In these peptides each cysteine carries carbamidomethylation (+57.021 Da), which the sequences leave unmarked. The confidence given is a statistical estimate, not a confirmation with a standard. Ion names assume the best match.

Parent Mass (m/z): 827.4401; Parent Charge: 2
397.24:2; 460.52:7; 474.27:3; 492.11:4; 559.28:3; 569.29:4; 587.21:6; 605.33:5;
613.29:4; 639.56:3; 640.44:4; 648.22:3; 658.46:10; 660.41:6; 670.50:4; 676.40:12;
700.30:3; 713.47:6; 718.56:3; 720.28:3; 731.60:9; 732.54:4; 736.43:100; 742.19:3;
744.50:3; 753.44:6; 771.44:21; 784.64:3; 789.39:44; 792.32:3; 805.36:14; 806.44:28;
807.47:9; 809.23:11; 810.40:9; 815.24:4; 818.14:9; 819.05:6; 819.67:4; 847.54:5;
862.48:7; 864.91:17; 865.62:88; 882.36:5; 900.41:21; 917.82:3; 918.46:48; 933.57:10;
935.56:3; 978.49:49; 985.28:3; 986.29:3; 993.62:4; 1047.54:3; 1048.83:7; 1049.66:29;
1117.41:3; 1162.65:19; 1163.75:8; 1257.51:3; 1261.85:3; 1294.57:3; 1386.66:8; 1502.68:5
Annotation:
  397.24 y3 +ESR(+6.02)
  736.43 y6 +PEL
  865.62 y7 +E
  978.49 y8 +L
  1049.66 y9 +A
  1162.65 y10 +L
  1261.85 y11 +V
  605.33 b6
  676.40 b7 +A
  789.39 b8 +L
  918.46 b9 +E
  1386.66 b13
  474.27 b5-H2O
  658.46 b7-H2O
  771.44 b8-H2O
  900.41 b9-H2O
  1163.75 y10 iso1
Candidate sequences:
  ASSFVLALEPELESR(+6.02) | 99%
Chemical formula: C67[13C]6H118N18O25
Calculated monoisotopic mass: 1652.8717 Da
Precursor mass error: -3.6 ppm
Explained intensity: 64%
Backbone bonds with an ion: 8 of 14
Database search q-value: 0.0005
Species: Mus musculus
Observed mass: 1652.866 Da

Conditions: Derived from Mus musculus. Recorded for this sample: strain: TtT/GF; material: cultured cells; silac mix: vehicle (light) and TGFβ (heavy); fraction: fraction 3. Digestion enzyme: trypsin. The instrument was LTQ Orbitrap. Expect fragment mass errors of up to 0.5 m/z.